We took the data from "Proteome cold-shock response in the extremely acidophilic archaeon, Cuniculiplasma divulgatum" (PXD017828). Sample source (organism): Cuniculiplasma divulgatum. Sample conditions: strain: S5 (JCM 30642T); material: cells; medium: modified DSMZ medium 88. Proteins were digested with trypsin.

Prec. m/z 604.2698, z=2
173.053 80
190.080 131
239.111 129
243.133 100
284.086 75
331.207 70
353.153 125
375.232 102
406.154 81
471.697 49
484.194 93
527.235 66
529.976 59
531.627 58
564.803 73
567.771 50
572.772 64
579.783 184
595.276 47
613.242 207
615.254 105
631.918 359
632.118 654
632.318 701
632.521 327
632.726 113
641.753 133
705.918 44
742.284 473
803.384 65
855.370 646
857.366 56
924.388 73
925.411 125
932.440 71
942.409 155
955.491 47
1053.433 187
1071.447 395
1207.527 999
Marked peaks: 331.207 y3+ +GVR, 803.384 y7+, 932.440 y8+ +E, 1207.527 p+
ID: M[+15.9949]QEDEIDGVR
Estimated confidence: 90%
Also possible: none in contention
Chemical formula: C47H78N14O21S
Monoisotopic mass: 1206.5187 Da
Bonds covered: 3 of 9
Observed mass: 1206.525 Da
Residues the ladder does not order: M1-Q2, D4-D7, G8-R10